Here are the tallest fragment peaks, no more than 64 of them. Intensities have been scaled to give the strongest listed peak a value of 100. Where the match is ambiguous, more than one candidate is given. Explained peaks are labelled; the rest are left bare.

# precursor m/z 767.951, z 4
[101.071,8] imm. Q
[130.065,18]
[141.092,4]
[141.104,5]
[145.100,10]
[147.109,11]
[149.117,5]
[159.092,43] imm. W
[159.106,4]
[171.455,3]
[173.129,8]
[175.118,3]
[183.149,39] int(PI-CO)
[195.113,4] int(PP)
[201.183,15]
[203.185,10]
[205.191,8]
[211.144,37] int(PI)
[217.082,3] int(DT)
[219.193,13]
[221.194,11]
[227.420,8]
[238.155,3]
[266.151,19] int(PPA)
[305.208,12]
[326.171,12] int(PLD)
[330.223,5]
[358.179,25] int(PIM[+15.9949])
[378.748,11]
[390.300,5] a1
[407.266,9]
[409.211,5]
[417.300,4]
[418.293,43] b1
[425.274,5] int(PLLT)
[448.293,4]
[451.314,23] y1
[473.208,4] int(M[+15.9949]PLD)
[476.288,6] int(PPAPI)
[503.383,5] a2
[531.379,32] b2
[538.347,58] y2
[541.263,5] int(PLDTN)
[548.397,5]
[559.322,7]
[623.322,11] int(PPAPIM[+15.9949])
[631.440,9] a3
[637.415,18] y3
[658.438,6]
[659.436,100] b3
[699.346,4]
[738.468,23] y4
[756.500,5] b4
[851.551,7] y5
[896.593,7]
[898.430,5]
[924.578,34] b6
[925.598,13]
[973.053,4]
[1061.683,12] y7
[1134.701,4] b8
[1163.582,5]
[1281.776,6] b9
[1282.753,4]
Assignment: [+304.2054]-LLQPPAPIM[+15.9949]PLDTNWPLLTVSK[+304.2054]
Posterior probability: 0.90
PTMs: an iTRAQ 8-plex tag on the N-terminus, oxidation on M9 and an iTRAQ 8-plex tag on K22 | Calculated mass: 3067.7605 Da | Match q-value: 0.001 | Residues the ladder does not order: P5-A6, P7-I8, P10-W15, P16-L17

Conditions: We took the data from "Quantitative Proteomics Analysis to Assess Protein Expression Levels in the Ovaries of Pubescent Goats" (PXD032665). The specimen is from Capra hircus. Proteolysis: trypsin. Recorded on Q Exactive HF.